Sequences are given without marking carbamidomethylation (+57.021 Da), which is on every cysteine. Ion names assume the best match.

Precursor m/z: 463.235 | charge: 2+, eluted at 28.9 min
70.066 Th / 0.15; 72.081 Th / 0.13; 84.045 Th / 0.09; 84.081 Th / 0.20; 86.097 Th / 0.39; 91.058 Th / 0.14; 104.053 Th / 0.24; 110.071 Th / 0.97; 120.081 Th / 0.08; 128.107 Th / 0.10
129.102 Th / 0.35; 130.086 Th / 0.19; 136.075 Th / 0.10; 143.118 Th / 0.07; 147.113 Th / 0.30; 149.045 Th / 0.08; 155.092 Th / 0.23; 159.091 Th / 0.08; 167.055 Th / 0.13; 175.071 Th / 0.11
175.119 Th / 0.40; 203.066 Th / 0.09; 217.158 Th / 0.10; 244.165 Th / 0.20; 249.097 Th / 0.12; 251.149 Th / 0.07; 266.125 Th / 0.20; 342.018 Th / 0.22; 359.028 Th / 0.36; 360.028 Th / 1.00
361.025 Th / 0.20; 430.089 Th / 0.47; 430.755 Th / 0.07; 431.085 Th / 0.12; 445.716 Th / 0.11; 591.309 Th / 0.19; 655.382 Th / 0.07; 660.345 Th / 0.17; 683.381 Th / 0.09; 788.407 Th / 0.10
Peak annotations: y1 = 175.119; y5 = 660.345; y6 = 788.407; b2 = 266.125; b2-NH3 = 249.097; immonium Q-NH3 = 84.045; immonium L/I = 86.097; immonium H = 110.071; immonium W = 159.091
Call: HQALWDR (confidence 0.98)
Mods: none | Intensity explained: 30% | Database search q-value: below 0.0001 | Source protein: Acidic fibroblast growth factor intracellular-binding protein (Fibp, Q9JI19) | Taxon: Mus musculus | Precursor neutral mass: 924.455 Da | Residues whose order the peaks leave open: A3-D6

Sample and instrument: The analysed material came from Mus musculus. Recorded for this sample: strain: C57BL/6; material: jejunum enterocytes. The peptides result from digestion with trypsin. Fragmentation: HCD.